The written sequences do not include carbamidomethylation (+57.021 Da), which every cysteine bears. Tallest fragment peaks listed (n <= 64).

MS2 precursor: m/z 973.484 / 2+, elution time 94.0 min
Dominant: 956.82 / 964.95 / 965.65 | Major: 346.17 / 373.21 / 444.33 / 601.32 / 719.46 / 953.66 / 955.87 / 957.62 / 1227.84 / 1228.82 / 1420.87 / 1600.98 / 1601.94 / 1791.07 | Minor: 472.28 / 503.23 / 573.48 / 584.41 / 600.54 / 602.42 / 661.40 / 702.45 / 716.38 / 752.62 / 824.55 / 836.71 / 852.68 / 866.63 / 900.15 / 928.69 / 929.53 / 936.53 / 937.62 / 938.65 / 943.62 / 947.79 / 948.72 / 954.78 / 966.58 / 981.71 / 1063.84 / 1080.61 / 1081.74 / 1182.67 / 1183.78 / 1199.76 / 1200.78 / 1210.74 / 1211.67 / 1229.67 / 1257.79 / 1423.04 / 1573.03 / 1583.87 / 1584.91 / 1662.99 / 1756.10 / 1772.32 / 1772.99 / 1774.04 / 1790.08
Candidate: RQQIYYEVFPFEGNR
Posterior probability: 99%
Lower-ranked matches: none
Modified residues: none | Theoretical neutral mass: 1944.9482 Da | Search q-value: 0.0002 | Protein: Haloacid dehalogenase-like hydrolase (NWMN_2054, A0A0H3K9Q4) | Residues: 98-112 | Measured neutral mass: 1944.953 Da
Explained peaks: {"346.17": "y3+", "719.46": "y6+", "866.63": "y7+", "965.65": "y8+", "1257.79": "y10+", "1420.87": "y11+", "1790.08": "y14+", "852.68": "b6+", "981.71": "b7+", "1080.61": "b8+", "1227.84": "b9+", "1600.98": "b12+", "1772.99": "y14-NH3+", "1210.74": "b9-NH3+", "1583.87": "b12-NH3+", "661.40": "a5+", "824.55": "a6+", "953.66": "a7+", "1573.03": "a12+", "964.95": "p-H2O++", "966.58": "y8+ 13C", "1081.74": "b8+ 13C", "1211.67": "b9-NH3+ 13C", "1228.82": "b9+ 13C", "1584.91": "b12-NH3+ 13C", "1601.94": "b12+ 13C", "1774.04": "y14-NH3+ 13C", "1791.07": "y14+ 13C"}

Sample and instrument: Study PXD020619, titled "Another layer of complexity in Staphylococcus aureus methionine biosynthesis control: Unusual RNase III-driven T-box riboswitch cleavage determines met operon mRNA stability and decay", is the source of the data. The sample was sourced from Staphylococcus aureus subsp. aureus str. Newman. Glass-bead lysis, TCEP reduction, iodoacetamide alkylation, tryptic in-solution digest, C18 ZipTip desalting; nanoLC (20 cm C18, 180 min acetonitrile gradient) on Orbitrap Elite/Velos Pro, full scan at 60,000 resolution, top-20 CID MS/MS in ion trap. Enzyme used for proteolysis: trypsin. The fragmentation method was CID. The fragment scans are low resolution (about ±0.5 m/z).